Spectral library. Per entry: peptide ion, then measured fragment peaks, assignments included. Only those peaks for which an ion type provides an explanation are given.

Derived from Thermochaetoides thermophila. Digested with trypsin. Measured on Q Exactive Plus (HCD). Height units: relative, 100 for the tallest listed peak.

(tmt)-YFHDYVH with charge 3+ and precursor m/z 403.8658
110.071 100 H immonium
120.080 24 F immonium
136.075 11 Y immonium
156.076 49 y1
230.169 28 intact tag
251.102 6 internal-DY-CO
253.092 5 internal-HD
255.144 8 y2
279.097 3 internal-DY
339.183 9 b3(2+)
365.237 15 a1
393.232 37 b1
396.696 29 b4(2+)
512.305 12 a2
533.232 4 y4
540.300 34 b2
792.386 6 b4
Assignment confidence: 99%

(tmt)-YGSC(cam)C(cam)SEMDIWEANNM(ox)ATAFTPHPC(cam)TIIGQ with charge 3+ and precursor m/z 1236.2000
147.076 7 y1
159.091 37 W immonium
204.097 16 y2
230.169 17 intact tag
262.085 11 internal-NM(ox)
316.128 11 internal-WE
393.232 9 b1
472.219 12 internal-PC(cam)TI
585.305 10 internal-PC(cam)TII
697.316 14 b4
788.396 28 y7
829.350 7 a5
857.349 25 b5
907.445 8 y8-H2O
925.448 9 y8
944.377 13 b6
1022.508 30 y9
1045.426 7 a7
1073.421 39 b7
1123.556 23 y10
1204.456 18 b8
1270.623 17 y11
1319.488 100 b9
1341.664 17 y12
1432.572 56 b10
1442.700 12 y13
1513.742 10 y14
1618.632 10 b11
1747.676 8 b12
Assignment confidence: 99%

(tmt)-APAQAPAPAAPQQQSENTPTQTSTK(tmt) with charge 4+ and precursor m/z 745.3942
141.102 8 internal-PA-CO
169.097 20 internal-PA
226.118 12 internal-PQ
230.169 7 intact tag
240.134 20 internal-APA
301.206 10 b1
337.186 11 internal-APAP
354.176 11 internal-PQQ
376.274 16 y1
408.223 9 internal-PAPAA
469.296 16 b3
477.322 20 y2
482.235 11 internal-PQQQ
496.283 14 y7(2+)
564.354 41 y3
597.354 42 b4
640.396 8 a5
665.402 44 y4
668.392 100 b5
793.461 15 y5
808.487 12 a7
836.481 67 b7
894.506 11 y6
943.477 6 y15-H2O(2+)
943.972 9 y15-NH3(2+)
952.480 10 y15(2+)
973.553 8 y7-H2O
991.560 62 y7
1004.571 13 b9
1075.607 39 b10
1092.610 6 y8
1206.648 7 y9
Assignment confidence: 99%